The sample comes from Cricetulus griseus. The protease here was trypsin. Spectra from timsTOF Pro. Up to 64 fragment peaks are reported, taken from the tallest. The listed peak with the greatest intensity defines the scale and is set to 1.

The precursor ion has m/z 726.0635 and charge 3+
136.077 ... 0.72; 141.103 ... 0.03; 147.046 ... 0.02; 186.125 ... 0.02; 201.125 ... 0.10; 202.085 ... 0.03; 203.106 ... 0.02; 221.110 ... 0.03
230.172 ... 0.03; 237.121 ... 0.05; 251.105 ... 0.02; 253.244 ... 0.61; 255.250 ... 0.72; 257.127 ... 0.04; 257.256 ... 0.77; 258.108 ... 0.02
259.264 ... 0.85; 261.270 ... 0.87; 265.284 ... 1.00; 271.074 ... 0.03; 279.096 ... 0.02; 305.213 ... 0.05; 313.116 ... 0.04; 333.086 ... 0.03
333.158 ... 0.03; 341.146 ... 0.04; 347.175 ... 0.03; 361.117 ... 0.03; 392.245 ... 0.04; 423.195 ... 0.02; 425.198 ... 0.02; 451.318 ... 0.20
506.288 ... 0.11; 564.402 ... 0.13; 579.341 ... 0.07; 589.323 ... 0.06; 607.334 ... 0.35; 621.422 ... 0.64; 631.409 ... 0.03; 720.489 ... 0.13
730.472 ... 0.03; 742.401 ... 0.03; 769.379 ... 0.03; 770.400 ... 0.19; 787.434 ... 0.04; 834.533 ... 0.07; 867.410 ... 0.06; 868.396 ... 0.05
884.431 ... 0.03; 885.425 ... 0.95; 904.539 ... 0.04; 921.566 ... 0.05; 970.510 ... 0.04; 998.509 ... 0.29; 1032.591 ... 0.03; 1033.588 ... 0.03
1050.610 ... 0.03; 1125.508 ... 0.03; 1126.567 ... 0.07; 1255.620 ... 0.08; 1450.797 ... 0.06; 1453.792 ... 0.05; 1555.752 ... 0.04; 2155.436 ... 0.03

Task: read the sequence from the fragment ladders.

Precursor neutral mass is 2175.169 Da (m/z 726.0635, charge state 3+).

Here is the y series, read from the C-terminus and starting from water plus a proton (19.018):
y1 451.318: +432.300 = K(+304.21)
y2 564.402: +113.084 = L/I
y3 621.422: +57.020 = G
y4 720.489: +99.067 = V
y5 834.533: +114.044 = N
y6 921.566: +87.033 = S
y7 1050.610: +129.044 = E
From the last y ion to the intact peptide (MH+): 1125.57 = a gap that this step does not resolve

b ladder as read from the N-terminus, with a proton (1.007) as the base:
b1 392.245: +391.238 = S with the terminal +304.21
b2 506.288: +114.043 = N
b3 607.334: +101.046 = T
b4 770.400: +163.066 = Y
b5 885.425: +115.025 = D
b6 998.509: +113.084 = L/I
b7 1126.567: +128.058 = Q
b8 1255.620: +129.053 = E
b ion 1555.752: +300.132 = a gap that fits H + Y, or N + W (order open)
Remaining mass between the last b ion and MH+ - H2O: 602.41 = a gap that this step does not resolve

The peptide in the match is [TMTpro]-SNTYDLQESNVGLK[TMTpro], at 2175.167 Da by calculation. Telling L from I takes more than these masses.

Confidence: 0.99
Fragment ions:
b5 885.425
imm. Y 136.077
y3 621.422
b3 607.334
b6 998.509
y1 451.318
b4 770.400
y2 564.402
y4 720.489
b2 506.288
b8 1255.620
a3 579.341
y5 834.533
b7 1126.567
b5-H2O 867.410
b3-H2O 589.323
tag ion 305.213
y6 921.566
b5-NH3 868.396
y6-NH3 904.539
b1 392.245
b11 1555.752
a6 970.510
y7 1050.610
y7-NH3 1033.588
y7-H2O 1032.591
a4 742.401
int(YD) 279.096
int(QE) 258.108